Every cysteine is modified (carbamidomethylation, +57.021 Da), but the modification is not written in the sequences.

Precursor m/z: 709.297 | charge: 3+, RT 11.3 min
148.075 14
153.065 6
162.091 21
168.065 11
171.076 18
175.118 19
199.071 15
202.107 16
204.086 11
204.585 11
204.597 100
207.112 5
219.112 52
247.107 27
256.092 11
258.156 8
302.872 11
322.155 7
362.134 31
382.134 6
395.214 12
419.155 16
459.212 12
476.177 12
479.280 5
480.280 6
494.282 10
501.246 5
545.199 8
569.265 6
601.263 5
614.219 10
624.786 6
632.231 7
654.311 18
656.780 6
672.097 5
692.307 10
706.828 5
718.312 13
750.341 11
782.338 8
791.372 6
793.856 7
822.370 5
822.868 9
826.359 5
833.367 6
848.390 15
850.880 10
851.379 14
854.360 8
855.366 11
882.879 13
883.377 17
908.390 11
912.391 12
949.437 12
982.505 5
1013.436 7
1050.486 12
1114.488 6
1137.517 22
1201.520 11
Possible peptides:
1) (+26.02)-YGDGGSSFQSTTGHCVHM(+15.99)R, 0.85
2) something else, 0.15
Calculated monoisotopic mass: 2124.8742 Da
Bonds covered: 14 of 18
Protein's organism: Mus musculus
Labelled peaks:
153.065 → y2-NH3++
162.091 → a1+
175.118 → y1+
219.112 → a2+
247.107 → b2+
258.156 → y2-CH4SO+
322.155 → y2+
362.134 → b3+
395.214 → y3-CH4SO+
419.155 → b4+
459.212 → y3+
476.177 → b5+
494.282 → y4-CH4SO+
545.199 → b6-H2O+
569.265 → y10-CH4SO++
601.263 → y10++
632.231 → b7-H2O+
654.311 → y5-CH4SO+
656.780 → y11-NH3++
718.312 → y5+
750.341 → y13-CH4SO++
782.338 → y13++
791.372 → y6-CH4SO+
822.370 → y15-CH4SO++
822.868 → y15-CH4SO++ M+1
848.390 → y7-CH4SO+
850.880 → y16-CH4SO++
851.379 → y16-CH4SO++ M+1
854.360 → y15++
855.366 → y6+
882.879 → y16++
883.377 → y16++ M+1
912.391 → y7+
949.437 → y8-CH4SO+
1013.436 → y8+
1050.486 → y9-CH4SO+
1114.488 → y9+
1137.517 → y10-CH4SO+
1201.520 → y10+

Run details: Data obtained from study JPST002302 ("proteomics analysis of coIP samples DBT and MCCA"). Taxonomy: Mus musculus. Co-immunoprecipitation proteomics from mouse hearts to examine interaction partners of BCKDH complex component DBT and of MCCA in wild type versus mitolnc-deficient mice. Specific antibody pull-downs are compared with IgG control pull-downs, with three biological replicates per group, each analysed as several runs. Experimental condition: genotype: wild type; treatment: anti-MCCA antibody pull-down. Peptides were generated by digestion with trypsin. Tandem mass spectra were obtained on Q Exactive by means of HCD fragmentation.